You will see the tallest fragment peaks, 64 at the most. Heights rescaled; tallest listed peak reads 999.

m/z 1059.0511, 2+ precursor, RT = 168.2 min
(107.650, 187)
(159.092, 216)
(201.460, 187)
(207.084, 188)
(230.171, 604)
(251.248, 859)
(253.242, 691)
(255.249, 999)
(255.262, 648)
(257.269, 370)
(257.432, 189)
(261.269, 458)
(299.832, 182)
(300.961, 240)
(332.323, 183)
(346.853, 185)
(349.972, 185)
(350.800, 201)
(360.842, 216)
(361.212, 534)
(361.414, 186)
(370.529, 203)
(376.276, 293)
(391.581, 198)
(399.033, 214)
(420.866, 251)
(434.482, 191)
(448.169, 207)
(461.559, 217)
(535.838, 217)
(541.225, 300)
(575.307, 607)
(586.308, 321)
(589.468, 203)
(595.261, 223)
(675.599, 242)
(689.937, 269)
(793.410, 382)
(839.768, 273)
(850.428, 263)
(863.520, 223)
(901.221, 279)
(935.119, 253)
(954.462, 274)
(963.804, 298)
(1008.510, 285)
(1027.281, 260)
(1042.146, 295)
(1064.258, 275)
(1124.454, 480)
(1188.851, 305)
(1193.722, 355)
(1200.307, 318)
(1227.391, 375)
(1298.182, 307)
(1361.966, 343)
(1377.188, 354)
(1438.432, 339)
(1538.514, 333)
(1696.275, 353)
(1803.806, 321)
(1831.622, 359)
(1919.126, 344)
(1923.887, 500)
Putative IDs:
#1 (tmt)-MVDFAGWSMPVQYK(tmt)	fairly confident
Mods: a TMT 6/10/11-plex tag on the N-terminus and a TMT 6/10/11-plex tag on K14
Explained intensity: 15%
Backbone bonds with an ion: 6 of 13
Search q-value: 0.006
Source protein: Aminomethyltransferase (A0A3Q2CTK3)
Protein's organism: Cyprinodon variegatus
Ion assignments:
575.31 → b(3)
230.17 → tag ion
361.21 → b(1)
793.41 → b(5)
376.28 → y(1)
850.43 → b(6)
863.52 → y(5)
159.09 → immonium W

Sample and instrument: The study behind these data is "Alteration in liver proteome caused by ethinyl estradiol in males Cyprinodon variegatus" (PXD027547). The sample under study is from Cyprinodon variegatus. Recorded for this sample: run type: fraction series; material: liver; sex: male; TMT mix: 5 ethinyl estradiol 100 ng/L pools and 5 solvent control (DMSO) pools; time: 7 days exposure. Peptides were generated by digestion with trypsin. Spectra were acquired on LTQ Orbitrap Elite.